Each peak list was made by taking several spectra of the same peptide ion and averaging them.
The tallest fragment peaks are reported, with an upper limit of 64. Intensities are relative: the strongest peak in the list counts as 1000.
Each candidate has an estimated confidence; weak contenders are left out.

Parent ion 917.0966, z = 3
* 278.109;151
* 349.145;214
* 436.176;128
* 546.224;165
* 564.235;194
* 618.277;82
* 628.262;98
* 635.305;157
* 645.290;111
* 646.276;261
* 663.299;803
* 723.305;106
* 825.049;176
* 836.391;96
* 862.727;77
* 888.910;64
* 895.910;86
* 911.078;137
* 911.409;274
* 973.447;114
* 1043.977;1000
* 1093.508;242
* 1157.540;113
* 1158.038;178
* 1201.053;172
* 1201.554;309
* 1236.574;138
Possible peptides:
1. YNASQVPAEWHGWLHHITDSTGDK (fairly high, 90%)
Elemental formula: C123H173N35O38 | Share of listed intensity explained: 92% | Backbone bonds with an ion: 9 of 23 | Stretches of unproven order: P7-H15, T18-K24
Explained peaks: 1043.977 y18++, 663.299 b6, 1201.554 y21++ M+1, 911.409 precursor-NH3+++, 646.276 b6-NH3, 1093.508 y19++, 349.145 b3, 564.235 b5, 1158.038 y20++ M+1, 1201.053 y21++, 546.224 b5-H2O, 635.305 a6, 278.109 b2, 1236.574 y22++, 911.078 precursor-H2O+++, 436.176 b4, 973.447 y9, 1157.540 y20++, 645.290 b6-H2O, 723.305 y7, 836.391 y8, 862.727 y23+++, 888.910 b15++

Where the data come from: Material from Zea mays was analysed. The peptide ions were fragmented by CID.